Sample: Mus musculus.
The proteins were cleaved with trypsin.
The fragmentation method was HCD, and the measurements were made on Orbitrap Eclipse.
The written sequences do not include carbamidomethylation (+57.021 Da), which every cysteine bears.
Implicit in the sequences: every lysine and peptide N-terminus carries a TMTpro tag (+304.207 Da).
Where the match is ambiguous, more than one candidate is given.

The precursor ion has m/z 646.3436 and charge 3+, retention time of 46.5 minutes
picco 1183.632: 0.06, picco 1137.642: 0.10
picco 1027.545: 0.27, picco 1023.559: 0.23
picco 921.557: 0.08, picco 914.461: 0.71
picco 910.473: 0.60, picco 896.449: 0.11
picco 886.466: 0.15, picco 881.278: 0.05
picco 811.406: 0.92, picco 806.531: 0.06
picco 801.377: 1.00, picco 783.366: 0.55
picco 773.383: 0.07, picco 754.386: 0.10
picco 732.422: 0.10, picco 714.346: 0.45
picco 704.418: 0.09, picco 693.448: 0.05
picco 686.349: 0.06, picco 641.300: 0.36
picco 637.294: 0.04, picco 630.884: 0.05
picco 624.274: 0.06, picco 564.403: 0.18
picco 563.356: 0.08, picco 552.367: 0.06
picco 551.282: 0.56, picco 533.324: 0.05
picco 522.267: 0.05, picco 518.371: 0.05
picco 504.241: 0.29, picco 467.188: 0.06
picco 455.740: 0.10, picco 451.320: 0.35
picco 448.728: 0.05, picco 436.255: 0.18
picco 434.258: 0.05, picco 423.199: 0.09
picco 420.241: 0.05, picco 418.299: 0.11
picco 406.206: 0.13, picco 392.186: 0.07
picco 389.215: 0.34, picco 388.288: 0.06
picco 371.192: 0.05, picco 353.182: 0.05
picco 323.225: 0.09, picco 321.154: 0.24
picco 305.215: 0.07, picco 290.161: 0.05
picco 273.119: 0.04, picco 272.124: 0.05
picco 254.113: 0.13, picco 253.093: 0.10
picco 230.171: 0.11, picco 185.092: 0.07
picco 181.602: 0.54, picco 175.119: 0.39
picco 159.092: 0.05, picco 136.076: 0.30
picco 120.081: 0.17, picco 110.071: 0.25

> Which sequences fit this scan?
MDYSLLVGIHDVDR
Chance of being right: 99%

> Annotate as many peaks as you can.
110.071: Imm-H, 136.076: Imm-Y, 175.119: y1, 253.093: int HD, 273.119: y2-NH3, 305.215: cleaved tag, 321.154: y5²⁺, 389.215: y3, 406.206: y7²⁺, 423.199: int GIHD, 436.255: b1, 455.740: y8²⁺, 467.188: int HDVD, 504.241: y4, 551.282: b2, 624.274: y5-NH3, 641.300: y5, 686.349: a3, 714.346: b3, 754.386: y6, 773.383: a4, 783.366: b4-H2O, 801.377: b4, 811.406: y7, 886.466: a5, 896.449: b5-H2O, 910.473: y8, 914.461: b5, 1023.559: y9, 1027.545: b6, 1183.632: b8